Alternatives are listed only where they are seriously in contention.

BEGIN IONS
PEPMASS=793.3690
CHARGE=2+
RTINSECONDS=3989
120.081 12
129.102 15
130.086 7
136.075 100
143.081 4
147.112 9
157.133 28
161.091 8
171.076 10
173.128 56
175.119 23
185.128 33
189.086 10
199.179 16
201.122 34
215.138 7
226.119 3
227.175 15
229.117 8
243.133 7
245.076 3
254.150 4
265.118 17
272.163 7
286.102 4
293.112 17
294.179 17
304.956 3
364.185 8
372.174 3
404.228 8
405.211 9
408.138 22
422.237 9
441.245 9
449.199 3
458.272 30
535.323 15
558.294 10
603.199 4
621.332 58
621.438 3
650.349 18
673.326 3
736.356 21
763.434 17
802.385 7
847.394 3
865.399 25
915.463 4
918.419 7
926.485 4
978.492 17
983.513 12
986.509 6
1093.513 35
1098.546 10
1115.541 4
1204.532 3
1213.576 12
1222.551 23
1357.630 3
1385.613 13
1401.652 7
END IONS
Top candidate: SLYEDLEDYPSVR
ID confidence: 0.99
Molecular formula: C70H104N16O26; Explained intensity: 59%; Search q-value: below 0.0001; Protein match: von Hippel-Lindau disease tumor suppressor (Vhl, P40338); Position in protein: 149-161; Taxon: Mus musculus; Precursor neutral mass: 1584.723 Da; Stretches of unproven order: S1-L2, P10-V12
Peak labels: 175.119 is y(1)+, 458.272 is y(4)+, 621.332 is y(5)+, 736.356 is y(6)+, 865.399 is y(7)+, 978.492 is y(8)+, 1093.513 is y(9)+, 1222.551 is y(10)+, 1385.613 is y(11)+, 201.122 is b(2)+, 364.185 is b(3)+, 441.245 is y(4)-NH3+, 847.394 is y(7)-H2O+, 1204.532 is y(10)-H2O+, 173.128 is a(2)+, 215.138 is int LE-CO, 229.117 is int DL, 243.133 is int LE, 245.076 is int ED, 265.118 is int YE-CO, 293.112 is int YE, 408.138 is int YED, 136.075 is immonium Y
Likely interfering peptide: LASTDDGYIDLQFK (2+, m/z 793.39): 147.112 is y(1)+, 185.128 is b(2)+, 294.179 is y(2)+, 422.237 is y(3)+, 535.323 is y(4)+, 650.349 is y(5)+, 763.434 is y(6)+, 983.513 is y(8)+, 1098.546 is y(9)+, 1401.652 is y(12)+

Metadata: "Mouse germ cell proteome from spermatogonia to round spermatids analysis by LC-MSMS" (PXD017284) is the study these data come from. Species of origin: Mus musculus. Digest: trypsin. MS/MS on Q Exactive HF, fragmentation by HCD.